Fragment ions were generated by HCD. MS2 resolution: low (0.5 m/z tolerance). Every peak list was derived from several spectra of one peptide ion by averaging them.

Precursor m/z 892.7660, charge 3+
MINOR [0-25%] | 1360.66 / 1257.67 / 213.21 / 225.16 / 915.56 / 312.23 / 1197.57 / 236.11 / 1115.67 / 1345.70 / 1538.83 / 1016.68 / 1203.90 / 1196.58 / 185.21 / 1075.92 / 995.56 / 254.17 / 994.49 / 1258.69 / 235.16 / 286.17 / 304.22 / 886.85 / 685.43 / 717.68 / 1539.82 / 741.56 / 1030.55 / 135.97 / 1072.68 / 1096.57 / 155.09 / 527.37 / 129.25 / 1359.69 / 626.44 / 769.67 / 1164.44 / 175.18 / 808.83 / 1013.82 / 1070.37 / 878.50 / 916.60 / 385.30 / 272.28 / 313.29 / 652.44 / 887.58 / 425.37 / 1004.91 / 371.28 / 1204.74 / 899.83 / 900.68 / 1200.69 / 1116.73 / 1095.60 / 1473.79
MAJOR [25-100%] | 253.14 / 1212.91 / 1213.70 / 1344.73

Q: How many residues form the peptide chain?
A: Residues: 25.

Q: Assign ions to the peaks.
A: 175.18 (y1); 272.28 (y2); 385.30 (y3); 685.43 (y6); 915.56 (y8); 1030.55 (y9); 1200.69 (y11); 1257.67 (y12); 1344.73 (y13); 741.56 (y14++); 1538.83 (y15); 1013.82 (y19++); 1070.37 (y20++); 1164.44 (y22++); 1212.91 (y23++); 808.83 (y23+++); 253.14 (b2); 878.50 (b8); 235.16 (b2-H2O); 225.16 (a2); 886.85 (parent-H2O+++); 916.60 (y8 iso1); 1258.69 (y12 iso1); 1345.70 (y13 iso1); 1539.82 (y15 iso1)

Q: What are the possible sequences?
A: DHPGMIQVFLGHSGGLDTEGNELPR, probability 99%